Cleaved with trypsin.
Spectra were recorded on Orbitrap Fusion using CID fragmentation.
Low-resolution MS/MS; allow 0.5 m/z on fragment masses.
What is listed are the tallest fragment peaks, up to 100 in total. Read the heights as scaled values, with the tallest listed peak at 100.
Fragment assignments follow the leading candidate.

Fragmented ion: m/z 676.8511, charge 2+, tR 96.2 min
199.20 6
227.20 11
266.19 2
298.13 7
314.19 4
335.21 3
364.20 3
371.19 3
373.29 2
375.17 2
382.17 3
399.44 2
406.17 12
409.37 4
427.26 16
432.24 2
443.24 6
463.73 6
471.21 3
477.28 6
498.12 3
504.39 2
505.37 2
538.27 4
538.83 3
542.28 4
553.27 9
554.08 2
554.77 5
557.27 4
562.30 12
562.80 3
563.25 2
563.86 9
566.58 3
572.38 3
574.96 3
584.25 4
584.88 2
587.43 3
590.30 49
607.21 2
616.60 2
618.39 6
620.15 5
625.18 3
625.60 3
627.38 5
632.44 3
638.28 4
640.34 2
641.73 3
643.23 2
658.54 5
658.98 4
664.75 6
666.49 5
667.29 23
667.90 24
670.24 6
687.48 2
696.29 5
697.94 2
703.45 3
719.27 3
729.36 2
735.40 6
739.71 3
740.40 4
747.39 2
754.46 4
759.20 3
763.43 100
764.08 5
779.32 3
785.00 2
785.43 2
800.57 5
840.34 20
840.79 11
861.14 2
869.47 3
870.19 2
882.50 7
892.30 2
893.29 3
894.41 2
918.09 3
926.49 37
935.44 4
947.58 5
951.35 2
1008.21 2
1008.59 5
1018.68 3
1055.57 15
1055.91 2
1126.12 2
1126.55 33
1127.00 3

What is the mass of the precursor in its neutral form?
1351.688 Da, calculated as (m/z − 1.00728) × 2.

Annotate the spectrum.
335.21 -> y2 +C[Carbamidomethyl]R | 406.17 -> y3 +A | 553.27 -> y4 +F | 763.43 -> y6 +PL | 926.49 -> y7 +Y | 1055.57 -> y8 +E | 1126.55 -> y9 +A | 563.86 -> y9 2+ | 227.20 -> b2 +LL | 298.13 -> b3 +A | 427.26 -> b4 +E | 590.30 -> b5 +Y | 687.48 -> b6 +P | 947.58 -> b8 +LF | 572.38 -> b5-H2O | 199.20 -> a2 | 562.30 -> a5 | 667.90 -> p-H2O 2+ | 554.08 -> y4 iso1

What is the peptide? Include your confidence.
1. LLAEYPLFAC[Carbamidomethyl]R [confident, 99%]

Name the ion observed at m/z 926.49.
The identity of the m/z 926.49 peak is y7: the last 7 residues (YPLFACR), charge 1+.

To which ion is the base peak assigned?
At m/z 763.43 the ion is y6, which denotes the last 6 residues (PLFACR), charge 1+.

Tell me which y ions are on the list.
y2, y3, y4, y6, y7, y8 and y9.

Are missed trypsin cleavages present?
Missed cleavages: none.